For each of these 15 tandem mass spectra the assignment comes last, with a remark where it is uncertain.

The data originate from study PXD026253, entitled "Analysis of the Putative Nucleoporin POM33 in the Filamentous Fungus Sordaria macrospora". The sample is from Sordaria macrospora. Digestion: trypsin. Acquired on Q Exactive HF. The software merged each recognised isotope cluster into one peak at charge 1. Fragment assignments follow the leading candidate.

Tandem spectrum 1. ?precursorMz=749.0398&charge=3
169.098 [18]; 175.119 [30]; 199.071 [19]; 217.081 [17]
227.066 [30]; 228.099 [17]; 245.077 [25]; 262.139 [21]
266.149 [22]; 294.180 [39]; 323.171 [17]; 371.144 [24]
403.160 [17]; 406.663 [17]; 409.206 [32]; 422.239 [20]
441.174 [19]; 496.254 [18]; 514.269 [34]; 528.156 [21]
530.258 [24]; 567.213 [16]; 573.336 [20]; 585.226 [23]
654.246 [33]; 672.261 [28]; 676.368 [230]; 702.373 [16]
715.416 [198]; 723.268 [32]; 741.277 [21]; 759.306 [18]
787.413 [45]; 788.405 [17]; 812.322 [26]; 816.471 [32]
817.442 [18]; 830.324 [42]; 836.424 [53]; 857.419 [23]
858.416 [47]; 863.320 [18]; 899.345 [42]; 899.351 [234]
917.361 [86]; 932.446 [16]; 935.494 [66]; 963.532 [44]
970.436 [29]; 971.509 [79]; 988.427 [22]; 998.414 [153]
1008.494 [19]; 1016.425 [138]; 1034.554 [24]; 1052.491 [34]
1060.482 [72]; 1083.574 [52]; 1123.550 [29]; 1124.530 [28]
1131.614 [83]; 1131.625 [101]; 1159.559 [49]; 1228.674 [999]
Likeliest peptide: no peptide assigned

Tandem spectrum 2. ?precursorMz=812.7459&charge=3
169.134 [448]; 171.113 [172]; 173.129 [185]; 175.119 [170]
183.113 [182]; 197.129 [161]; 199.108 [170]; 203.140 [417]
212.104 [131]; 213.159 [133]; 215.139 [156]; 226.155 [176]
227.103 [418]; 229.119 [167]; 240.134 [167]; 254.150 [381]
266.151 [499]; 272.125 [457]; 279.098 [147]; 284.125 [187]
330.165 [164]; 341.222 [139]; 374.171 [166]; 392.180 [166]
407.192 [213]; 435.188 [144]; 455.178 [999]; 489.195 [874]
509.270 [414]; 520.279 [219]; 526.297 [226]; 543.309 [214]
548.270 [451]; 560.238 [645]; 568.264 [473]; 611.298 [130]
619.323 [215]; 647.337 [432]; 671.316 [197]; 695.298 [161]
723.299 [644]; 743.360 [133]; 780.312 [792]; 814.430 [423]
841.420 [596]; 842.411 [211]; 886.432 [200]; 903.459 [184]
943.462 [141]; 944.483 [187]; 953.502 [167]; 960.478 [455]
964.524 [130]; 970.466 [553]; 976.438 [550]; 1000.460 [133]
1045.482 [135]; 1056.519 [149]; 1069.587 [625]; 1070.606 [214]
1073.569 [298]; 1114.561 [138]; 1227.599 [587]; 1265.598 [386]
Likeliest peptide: no confident match

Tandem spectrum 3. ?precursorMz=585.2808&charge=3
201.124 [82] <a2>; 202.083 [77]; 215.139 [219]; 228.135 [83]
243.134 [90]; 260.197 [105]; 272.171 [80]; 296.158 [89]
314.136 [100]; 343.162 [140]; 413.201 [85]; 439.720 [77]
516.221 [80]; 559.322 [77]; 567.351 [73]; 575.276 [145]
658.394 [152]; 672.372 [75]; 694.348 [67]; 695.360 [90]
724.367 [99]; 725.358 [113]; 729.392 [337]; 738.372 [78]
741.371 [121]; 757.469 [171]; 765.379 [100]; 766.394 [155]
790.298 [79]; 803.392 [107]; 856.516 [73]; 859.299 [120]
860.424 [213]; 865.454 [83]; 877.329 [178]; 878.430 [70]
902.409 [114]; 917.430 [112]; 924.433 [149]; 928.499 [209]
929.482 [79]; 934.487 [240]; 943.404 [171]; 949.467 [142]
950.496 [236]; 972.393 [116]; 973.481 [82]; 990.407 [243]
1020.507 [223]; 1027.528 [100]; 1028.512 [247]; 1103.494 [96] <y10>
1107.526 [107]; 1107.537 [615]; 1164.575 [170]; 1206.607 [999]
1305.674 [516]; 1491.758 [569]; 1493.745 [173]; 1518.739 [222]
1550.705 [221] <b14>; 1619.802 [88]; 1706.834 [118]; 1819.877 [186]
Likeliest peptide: DIPPVEEVSWPEGDGK
Reliability: 0.50

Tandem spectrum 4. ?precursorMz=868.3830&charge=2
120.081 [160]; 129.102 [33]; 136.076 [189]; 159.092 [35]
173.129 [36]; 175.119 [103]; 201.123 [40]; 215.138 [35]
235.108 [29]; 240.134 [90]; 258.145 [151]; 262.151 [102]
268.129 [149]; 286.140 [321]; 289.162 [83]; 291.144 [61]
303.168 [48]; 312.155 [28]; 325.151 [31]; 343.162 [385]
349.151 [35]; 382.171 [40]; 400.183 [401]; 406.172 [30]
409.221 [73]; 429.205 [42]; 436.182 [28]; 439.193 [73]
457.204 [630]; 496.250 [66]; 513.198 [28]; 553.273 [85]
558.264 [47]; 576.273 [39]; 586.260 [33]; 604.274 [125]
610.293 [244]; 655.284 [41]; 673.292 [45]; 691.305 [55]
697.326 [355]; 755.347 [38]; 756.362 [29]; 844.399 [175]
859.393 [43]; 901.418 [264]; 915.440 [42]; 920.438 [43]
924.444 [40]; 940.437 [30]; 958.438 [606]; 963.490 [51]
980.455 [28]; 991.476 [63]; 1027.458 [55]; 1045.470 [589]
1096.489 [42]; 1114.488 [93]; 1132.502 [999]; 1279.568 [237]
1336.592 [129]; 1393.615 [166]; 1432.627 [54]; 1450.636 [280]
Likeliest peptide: not identified

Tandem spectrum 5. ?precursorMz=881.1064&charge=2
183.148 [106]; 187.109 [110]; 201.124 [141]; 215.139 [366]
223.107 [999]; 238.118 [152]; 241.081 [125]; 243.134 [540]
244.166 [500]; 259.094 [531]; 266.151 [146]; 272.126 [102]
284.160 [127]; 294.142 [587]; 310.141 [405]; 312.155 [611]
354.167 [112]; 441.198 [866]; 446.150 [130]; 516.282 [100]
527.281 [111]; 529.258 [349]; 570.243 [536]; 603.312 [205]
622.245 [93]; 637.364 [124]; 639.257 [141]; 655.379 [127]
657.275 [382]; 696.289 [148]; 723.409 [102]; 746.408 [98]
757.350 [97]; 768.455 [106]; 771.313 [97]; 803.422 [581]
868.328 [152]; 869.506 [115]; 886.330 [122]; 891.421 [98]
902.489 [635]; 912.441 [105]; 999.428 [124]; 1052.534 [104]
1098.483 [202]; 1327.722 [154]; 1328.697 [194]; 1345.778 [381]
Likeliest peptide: unknown

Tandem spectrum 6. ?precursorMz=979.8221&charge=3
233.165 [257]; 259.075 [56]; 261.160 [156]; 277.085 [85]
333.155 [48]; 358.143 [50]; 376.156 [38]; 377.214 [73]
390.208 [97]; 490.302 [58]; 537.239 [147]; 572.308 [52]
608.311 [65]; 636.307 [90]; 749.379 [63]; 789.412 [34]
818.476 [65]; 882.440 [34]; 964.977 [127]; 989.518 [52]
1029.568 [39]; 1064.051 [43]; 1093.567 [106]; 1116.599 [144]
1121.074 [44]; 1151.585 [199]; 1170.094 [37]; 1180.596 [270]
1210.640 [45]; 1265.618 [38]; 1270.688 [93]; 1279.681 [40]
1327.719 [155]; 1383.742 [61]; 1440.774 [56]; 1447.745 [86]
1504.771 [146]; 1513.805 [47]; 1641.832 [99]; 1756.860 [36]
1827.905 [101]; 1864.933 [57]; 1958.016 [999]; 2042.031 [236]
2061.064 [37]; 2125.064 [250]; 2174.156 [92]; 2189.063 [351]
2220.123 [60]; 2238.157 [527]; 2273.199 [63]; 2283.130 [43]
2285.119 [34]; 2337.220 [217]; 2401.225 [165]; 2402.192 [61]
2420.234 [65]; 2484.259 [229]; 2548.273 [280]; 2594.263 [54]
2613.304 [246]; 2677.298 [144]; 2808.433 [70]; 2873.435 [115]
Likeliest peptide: unassigned

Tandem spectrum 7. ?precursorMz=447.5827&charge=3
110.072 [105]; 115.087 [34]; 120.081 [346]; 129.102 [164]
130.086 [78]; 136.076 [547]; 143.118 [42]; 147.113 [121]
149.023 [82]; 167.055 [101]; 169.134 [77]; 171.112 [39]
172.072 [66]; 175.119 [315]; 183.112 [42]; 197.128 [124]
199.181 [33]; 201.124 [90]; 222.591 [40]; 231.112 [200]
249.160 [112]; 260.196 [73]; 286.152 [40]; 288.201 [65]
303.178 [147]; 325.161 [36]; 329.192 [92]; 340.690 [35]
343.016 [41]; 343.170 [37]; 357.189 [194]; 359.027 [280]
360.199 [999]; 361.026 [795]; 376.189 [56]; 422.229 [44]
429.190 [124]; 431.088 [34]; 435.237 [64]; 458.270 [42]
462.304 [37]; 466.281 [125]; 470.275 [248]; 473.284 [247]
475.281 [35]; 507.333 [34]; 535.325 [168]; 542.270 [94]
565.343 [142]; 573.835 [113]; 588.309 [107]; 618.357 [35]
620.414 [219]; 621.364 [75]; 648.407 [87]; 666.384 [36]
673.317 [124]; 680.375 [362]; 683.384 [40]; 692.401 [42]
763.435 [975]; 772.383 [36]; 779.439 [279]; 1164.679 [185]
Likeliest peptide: not identified

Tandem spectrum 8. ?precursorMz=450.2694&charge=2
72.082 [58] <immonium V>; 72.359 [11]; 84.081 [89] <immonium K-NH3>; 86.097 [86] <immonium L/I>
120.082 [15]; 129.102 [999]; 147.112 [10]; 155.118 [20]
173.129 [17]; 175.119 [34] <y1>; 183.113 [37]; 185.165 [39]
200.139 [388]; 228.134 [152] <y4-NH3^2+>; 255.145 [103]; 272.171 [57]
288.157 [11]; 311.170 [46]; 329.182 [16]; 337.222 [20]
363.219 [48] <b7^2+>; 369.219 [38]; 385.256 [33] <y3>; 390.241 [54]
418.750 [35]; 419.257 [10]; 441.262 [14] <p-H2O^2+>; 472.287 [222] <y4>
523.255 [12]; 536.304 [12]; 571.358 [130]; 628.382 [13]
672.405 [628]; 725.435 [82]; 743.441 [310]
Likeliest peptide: KVAESPLR
Reliability: 0.35
Other contenders: RRFPAPR (0.10)

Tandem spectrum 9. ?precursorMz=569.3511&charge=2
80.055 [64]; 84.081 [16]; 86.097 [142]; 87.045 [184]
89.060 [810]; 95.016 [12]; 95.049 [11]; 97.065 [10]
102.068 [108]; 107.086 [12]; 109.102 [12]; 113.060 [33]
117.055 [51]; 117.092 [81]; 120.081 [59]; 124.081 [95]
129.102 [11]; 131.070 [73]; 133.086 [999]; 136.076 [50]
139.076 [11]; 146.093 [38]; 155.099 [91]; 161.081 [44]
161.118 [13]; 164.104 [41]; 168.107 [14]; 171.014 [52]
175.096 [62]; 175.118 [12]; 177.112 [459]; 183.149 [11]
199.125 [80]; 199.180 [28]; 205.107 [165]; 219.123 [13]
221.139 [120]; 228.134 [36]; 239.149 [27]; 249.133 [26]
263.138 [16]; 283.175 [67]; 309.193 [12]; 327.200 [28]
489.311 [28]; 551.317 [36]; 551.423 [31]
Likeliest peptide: unidentified

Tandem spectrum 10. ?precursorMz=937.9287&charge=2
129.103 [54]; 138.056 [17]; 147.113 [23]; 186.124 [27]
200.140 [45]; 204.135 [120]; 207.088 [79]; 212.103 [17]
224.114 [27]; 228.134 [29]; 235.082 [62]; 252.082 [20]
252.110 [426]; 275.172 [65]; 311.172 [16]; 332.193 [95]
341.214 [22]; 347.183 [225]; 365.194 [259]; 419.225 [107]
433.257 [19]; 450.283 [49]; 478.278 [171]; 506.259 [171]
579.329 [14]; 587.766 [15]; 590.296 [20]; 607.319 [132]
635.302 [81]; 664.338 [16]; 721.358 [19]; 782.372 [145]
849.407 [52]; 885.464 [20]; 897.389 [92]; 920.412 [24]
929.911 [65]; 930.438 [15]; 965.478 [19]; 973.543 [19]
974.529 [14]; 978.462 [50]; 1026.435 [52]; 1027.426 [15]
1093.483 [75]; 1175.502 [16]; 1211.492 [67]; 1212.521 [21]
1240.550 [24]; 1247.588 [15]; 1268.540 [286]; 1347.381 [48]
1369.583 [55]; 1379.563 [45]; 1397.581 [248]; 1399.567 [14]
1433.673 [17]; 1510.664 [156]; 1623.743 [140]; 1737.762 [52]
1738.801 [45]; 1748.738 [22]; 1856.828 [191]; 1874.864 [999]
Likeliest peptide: unidentified

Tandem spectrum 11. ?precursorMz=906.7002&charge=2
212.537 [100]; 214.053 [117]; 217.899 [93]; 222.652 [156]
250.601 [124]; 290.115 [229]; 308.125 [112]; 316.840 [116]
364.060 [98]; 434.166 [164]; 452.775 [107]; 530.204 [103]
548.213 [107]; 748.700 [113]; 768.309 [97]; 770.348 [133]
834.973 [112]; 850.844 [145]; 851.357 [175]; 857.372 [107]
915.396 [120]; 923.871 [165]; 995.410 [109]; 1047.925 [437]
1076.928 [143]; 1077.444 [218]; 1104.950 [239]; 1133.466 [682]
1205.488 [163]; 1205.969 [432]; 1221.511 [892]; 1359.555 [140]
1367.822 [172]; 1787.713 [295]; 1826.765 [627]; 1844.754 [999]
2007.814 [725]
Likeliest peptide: none found

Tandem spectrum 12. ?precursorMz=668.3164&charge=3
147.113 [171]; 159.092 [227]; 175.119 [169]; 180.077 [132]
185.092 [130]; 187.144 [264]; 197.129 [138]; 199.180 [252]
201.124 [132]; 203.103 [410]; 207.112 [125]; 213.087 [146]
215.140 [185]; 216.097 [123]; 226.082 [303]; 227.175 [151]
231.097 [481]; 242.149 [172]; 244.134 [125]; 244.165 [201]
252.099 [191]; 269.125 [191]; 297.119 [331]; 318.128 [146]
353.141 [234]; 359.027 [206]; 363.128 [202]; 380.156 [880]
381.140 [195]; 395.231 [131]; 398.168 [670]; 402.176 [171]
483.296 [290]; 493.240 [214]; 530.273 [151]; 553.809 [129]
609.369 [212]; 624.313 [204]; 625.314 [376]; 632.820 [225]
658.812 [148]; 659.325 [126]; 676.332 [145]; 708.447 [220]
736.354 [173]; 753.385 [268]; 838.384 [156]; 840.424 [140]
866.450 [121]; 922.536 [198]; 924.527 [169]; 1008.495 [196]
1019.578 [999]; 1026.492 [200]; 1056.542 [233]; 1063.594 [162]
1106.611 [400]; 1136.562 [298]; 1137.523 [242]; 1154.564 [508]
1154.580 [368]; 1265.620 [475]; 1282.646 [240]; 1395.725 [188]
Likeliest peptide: no reliable match

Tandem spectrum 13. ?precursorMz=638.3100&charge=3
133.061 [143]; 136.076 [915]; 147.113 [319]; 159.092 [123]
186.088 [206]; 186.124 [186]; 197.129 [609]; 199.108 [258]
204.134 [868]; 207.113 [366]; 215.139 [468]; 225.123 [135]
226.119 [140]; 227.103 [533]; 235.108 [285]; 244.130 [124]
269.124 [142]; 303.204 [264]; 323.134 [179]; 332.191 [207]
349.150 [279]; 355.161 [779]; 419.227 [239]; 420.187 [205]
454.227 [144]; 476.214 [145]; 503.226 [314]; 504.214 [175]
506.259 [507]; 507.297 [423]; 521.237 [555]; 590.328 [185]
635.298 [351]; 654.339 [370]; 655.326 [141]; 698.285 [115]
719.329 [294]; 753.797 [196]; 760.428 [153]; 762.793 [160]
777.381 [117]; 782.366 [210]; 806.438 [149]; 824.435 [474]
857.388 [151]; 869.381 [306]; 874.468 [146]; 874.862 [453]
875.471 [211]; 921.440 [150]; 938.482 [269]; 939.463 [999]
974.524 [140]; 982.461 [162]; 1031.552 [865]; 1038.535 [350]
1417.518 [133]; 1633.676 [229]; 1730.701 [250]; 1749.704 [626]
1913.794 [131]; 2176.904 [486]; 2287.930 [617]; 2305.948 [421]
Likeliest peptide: no reliable match

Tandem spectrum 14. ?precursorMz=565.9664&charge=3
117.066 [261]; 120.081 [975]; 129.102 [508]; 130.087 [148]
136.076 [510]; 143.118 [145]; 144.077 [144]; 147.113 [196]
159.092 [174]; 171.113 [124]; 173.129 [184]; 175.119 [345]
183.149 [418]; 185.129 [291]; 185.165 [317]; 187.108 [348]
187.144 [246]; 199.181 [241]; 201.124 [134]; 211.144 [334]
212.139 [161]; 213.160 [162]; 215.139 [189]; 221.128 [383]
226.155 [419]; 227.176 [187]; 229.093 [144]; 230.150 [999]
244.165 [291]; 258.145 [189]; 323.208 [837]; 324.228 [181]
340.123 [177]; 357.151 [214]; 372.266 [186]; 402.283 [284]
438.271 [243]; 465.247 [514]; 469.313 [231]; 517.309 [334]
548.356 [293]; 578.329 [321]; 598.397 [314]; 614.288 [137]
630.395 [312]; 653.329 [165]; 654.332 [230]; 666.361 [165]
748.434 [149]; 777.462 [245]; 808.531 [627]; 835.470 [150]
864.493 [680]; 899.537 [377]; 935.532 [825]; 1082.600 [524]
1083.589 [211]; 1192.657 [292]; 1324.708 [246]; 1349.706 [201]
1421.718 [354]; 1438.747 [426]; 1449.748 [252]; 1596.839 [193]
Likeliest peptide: not identified

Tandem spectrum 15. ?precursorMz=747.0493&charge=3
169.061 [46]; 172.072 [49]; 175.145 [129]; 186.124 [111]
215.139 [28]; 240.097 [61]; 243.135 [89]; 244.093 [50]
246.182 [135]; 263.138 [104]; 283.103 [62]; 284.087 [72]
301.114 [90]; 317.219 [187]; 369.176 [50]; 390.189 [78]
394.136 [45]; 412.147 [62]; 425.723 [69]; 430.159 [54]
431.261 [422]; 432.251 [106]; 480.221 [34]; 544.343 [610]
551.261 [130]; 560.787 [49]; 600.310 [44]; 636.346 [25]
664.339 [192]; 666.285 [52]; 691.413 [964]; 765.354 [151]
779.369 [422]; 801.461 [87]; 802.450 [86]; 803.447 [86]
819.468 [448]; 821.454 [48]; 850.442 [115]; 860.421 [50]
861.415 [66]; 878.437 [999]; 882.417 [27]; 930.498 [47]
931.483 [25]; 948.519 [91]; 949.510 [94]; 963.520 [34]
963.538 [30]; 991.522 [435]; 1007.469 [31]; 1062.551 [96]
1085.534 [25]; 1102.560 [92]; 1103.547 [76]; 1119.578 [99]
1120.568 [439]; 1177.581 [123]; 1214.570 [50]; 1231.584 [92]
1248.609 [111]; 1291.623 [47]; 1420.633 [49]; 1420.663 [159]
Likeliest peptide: no reliable match